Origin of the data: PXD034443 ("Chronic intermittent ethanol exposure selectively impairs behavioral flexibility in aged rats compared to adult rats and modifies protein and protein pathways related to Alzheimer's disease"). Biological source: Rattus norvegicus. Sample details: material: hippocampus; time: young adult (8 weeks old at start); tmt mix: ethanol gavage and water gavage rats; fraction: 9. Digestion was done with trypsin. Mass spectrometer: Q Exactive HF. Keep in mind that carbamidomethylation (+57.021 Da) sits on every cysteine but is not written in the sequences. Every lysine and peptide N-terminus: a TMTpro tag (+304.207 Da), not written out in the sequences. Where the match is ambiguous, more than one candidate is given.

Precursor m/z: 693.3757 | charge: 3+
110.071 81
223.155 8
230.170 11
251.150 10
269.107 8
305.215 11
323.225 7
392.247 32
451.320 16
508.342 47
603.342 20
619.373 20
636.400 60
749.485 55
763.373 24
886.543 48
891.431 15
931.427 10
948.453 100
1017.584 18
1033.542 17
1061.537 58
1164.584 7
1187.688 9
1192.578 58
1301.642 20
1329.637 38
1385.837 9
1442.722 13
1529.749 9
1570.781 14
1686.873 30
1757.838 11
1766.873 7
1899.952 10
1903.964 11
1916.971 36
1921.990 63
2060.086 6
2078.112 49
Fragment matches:
mz,ion
451.320,y1 +K
508.342,y2 +G
636.400,y3 +Q
749.485,y4 +L
886.543,y5 +H
1017.584,y6 +M
1187.688,y8 +GL
1686.873,y12
392.247,b1 +S
603.342,b3 +PN
763.373,b4 +C
891.431,b5 +Q
948.453,b6 +G
1061.537,b7 +L
1192.578,b8 +M
1329.637,b9 +H
1442.722,b10 +L
1570.781,b11 +Q
619.373,y3-NH3
931.427,b6-NH3
1033.542,a7
1164.584,a8
1301.642,a9
2078.112,precursor
223.155,int(HL-CO)
251.150,int(HL)
269.107,int(MH)
110.071,Imm-H
305.215,tag ion
Plausible peptides:
- SPNCQGLMHLQGK [0.99]
Mods: only the fixed ones | Molecular formula: C76[13C]14H150N22[15N]4O25S2 | Calculated monoisotopic mass: 2077.1058 Da | Precursor error: -0.3 ppm | Explained intensity: 83% | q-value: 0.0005 | Neutral mass: 2077.105 Da